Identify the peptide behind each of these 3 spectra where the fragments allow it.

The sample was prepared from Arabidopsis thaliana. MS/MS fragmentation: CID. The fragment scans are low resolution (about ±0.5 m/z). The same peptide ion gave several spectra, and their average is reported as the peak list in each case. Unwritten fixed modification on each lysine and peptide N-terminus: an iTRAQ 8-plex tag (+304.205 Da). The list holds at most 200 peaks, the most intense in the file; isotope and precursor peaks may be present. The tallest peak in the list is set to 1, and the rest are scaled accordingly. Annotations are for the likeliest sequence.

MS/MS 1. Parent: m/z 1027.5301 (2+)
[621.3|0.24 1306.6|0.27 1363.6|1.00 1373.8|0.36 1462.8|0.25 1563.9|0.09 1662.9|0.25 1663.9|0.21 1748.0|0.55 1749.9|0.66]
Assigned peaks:
y_4: 621.3
y_11: 1306.6
y_12 +G: 1363.6
y_13 +V: 1462.8
y_15 +LS: 1662.9
y_15 isotope: 1663.9
Likeliest peptide: SLSVGAAETALEEWMR
Est. probability: 90%
Bond coverage: 5 of 15; Taxon: Arabidopsis thaliana

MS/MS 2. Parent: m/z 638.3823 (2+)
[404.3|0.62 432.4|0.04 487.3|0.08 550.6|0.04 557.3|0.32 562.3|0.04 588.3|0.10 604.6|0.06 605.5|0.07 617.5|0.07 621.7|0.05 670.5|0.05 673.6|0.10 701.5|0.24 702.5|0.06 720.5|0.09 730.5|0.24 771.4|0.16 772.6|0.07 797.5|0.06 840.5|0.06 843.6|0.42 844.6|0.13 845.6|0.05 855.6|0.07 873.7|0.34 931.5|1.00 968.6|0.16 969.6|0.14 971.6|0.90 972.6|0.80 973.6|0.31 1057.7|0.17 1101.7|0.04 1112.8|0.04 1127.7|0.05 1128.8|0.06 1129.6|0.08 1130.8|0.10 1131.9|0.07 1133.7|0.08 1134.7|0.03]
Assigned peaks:
y_5: 557.3
y_6 +L: 670.5
y_7 +T: 771.4
b_1 +V: 404.3
b_6: 931.5
b_8 +GL: 1101.7
y_8-NH3: 855.6
b_2-H2O: 487.3
b_3-H2O: 588.3
b_4-H2O: 701.5
b_7-NH3: 971.6
b_4-H2O isotope: 702.5
y_7 isotope: 772.6
Likeliest peptide: VTTLPN(deam)GLR
Est. probability: 99%
Bond coverage: 6 of 8; Taxon: Arabidopsis thaliana

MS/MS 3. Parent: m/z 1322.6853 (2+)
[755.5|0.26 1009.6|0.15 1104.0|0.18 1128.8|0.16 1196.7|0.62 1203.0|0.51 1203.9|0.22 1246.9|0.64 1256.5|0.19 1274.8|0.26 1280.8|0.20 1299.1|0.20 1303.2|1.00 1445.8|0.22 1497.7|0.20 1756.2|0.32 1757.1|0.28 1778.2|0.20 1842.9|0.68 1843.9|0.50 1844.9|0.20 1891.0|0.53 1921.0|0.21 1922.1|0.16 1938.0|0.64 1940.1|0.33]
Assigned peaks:
y_16: 1842.9
b_9: 1274.8
b_15: 1891.0
a_9: 1246.9
y_16 isotope: 1843.9
Likeliest peptide: LSPEAPIYVIMEGGEPSFFTR
Est. probability: 60%